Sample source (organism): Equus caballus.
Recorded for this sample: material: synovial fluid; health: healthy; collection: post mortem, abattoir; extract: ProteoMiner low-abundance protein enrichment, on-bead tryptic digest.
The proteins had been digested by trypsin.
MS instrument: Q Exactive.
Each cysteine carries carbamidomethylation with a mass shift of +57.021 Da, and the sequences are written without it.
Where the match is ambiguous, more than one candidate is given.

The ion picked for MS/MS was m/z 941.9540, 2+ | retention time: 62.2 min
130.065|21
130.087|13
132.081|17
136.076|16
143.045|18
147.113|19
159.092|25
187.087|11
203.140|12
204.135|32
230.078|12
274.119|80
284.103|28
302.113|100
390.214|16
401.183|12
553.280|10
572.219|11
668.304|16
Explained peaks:
130.087  y1-NH3
136.076  Imm-Y
147.113  y1
159.092  Imm-W
204.135  y2
230.078  internal-ND
274.119  a2
284.103  b2-H2O
302.113  b2
390.214  y3
401.183  b3
553.280  y4
668.304  y5
Peptide: DWVNDGLSSLKDYWGK [90%]
Mass error: +2.0 ppm
Matched intensity: 81%
Cleavages seen: 7 of 15
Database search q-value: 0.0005
Organism: Equus caballus